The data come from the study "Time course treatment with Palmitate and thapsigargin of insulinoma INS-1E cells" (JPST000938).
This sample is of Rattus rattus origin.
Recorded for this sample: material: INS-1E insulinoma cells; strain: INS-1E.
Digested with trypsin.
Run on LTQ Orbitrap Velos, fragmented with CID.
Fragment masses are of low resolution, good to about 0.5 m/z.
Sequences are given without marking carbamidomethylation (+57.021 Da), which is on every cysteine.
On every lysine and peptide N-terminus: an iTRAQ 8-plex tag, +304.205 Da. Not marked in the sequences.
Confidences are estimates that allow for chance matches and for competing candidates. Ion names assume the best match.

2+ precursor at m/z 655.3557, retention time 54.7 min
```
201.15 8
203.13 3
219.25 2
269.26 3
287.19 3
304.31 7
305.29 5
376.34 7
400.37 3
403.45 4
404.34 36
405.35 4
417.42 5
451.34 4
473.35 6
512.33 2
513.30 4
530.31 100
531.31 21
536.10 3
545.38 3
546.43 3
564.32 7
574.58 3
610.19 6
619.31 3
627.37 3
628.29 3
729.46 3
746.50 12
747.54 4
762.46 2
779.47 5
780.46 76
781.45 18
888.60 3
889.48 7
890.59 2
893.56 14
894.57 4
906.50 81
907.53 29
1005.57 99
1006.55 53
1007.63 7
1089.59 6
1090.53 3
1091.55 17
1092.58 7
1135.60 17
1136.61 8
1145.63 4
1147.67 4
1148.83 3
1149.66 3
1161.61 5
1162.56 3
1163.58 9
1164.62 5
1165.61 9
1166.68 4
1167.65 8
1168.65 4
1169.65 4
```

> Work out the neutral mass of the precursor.
The calculation (m/z − 1.00728) × 2 returns 1308.697 Da.

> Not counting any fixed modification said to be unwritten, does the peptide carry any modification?
None.

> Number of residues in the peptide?
Peptide length = 8 residues.

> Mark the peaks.
y2 = 304.31 | y3 = 417.42 | y4 = 530.31 | y6 = 746.50 | y7 = 906.50 | b1 = 404.34 | b2 = 564.32 | b4 = 780.46 | b5 = 893.56 | b7 = 1135.60 | y2-NH3 = 287.19 | y3-NH3 = 400.37 | y4-H2O = 512.33 | y4-NH3 = 513.30 | y5-H2O = 627.37 | y6-NH3 = 729.46 | y7-NH3 = 889.48 | b2-H2O = 546.43 | b4-H2O = 762.46 | a1 = 376.34 | b1 M+1 = 405.35 | y4 M+1 = 531.31 | y6 M+1 = 747.54 | b4 M+1 = 781.45 | y7-NH3 M+1 = 890.59 | b5 M+1 = 894.57 | y7 M+1 = 907.53 | b7 M+1 = 1136.61

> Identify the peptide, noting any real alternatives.
#1 VCTDLLER (99%)